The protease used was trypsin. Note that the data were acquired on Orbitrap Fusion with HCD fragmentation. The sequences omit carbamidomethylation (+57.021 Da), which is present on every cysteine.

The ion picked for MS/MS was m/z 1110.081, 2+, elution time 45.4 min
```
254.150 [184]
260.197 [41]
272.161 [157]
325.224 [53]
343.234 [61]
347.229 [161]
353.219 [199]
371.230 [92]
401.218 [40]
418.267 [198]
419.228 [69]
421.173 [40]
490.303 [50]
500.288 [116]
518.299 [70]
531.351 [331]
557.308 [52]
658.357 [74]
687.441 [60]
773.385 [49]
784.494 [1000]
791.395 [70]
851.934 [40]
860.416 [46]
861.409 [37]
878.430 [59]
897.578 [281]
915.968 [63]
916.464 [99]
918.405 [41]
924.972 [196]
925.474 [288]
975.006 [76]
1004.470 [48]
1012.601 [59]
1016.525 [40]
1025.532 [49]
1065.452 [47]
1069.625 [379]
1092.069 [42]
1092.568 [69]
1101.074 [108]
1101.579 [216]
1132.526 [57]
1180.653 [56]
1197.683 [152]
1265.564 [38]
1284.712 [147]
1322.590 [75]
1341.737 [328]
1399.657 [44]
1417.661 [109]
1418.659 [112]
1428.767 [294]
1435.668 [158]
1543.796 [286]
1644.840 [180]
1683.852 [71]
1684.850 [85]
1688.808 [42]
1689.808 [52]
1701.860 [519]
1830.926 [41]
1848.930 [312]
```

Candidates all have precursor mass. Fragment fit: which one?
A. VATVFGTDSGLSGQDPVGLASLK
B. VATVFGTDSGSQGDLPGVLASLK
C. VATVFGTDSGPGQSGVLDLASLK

Answer: B
The b and y ions that match come to 21 for A, 26 for B and 18 for C.

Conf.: almost certain, 99%
Peak assignments: y8 (784.494), y18 (1701.860), y11 (1069.625), y5 (531.351), y14 (1341.737), y19 (1848.930), y15 (1428.767), y19(2+) M+1 (925.474), y16 (1543.796), y9 (897.578), p-17(2+) (1101.579), b4-18 (353.219), y4 (418.267), y19(2+) (924.972), b3-18 (254.150), y17 (1644.840), y3 (347.229), b15 (1435.668), b3 (272.161), y12 (1197.683), y13 (1284.712), b5-18 (500.288), b15-18 M+1 (1418.659), b15-18 (1417.661), p-18(2+) (1101.074), y19-17(2+) (916.464), b4 (371.230), y18-17 (1684.850), b14 (1322.590), b7-18 (658.357), y18-18 (1683.852), b8 (791.395), b5 (518.299), internal ATVF (419.228), y19-18(2+) (915.968), a4 (343.234), y7 (687.441), y10 (1012.601), b9 (878.430), b12-18 (1132.526), y12-17 (1180.653), b6-18 (557.308), b18 M+1 (1689.808), a5 (490.303), b8-18 (773.385), b11-18 (1004.470), b9-18 (860.416), b18 (1688.808), y19-18 (1830.926), y2 (260.197), y21-17(2+) (1016.525), internal FGTD (421.173)